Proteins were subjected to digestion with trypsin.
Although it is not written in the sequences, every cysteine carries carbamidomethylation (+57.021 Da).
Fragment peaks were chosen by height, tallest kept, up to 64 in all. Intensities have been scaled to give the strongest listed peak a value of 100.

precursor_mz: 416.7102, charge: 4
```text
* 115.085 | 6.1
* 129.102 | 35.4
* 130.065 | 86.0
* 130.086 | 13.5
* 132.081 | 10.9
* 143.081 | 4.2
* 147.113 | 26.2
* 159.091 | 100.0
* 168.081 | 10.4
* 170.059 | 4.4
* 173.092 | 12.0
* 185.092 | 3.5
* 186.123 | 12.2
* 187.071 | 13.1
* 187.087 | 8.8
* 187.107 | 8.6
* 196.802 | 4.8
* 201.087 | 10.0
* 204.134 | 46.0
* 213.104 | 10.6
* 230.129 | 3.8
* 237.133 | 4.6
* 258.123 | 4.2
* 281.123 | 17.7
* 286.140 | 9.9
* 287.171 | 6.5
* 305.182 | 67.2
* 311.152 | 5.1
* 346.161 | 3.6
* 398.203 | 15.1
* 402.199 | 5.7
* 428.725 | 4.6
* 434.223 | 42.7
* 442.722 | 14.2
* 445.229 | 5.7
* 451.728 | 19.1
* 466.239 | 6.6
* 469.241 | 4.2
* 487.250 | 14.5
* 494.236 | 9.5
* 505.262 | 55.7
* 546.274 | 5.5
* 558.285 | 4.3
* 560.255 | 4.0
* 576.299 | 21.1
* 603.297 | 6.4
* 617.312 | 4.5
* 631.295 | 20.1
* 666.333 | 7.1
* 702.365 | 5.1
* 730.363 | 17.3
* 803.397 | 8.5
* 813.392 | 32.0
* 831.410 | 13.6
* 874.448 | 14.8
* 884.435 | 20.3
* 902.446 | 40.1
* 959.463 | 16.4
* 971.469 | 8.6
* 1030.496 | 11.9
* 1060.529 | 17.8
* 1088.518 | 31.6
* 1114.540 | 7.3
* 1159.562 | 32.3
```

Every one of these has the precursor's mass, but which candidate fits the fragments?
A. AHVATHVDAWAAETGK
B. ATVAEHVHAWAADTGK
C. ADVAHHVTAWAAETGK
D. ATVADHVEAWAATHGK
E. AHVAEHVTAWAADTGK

Candidate C. In terms of matched b and y ions, the counts are 12 for A, 5 for B, 16 for C, 3 for D and 3 for E.

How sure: 0.99
Marked peaks: [(147.113, "y1+"), (204.134, "y2+"), (305.182, "y3+"), (434.223, "y4+"), (505.262, "y5+"), (576.299, "y6+"), (187.071, "b2+"), (286.140, "b3+"), (494.236, "b5+"), (631.295, "b6+"), (730.363, "b7+"), (831.410, "b8+"), (902.446, "b9+"), (451.728, "b9++"), (1088.518, "b10+"), (1159.562, "b11+"), (129.102, "y1-H2O+"), (130.086, "y1-NH3+"), (186.123, "y2-H2O+"), (187.107, "y2-NH3+"), (287.171, "y3-H2O+"), (487.250, "y5-H2O+"), (558.285, "y6-H2O+"), (813.392, "b8-H2O+"), (884.435, "b9-H2O+"), (442.722, "b9-H2O++"), (466.239, "a5+"), (603.297, "a6+"), (702.365, "a7+"), (874.448, "a9+"), (1060.529, "a10+"), (115.085, "int(AA-CO)"), (143.081, "int(AA)"), (173.092, "int(TA)"), (201.087, "int(AE)"), (230.129, "int(AW-CO)"), (237.133, "int(HV)"), (258.123, "int(AW)"), (346.161, "int(AHH)"), (445.229, "int(VAHH)"), (159.091, "Imm-W")]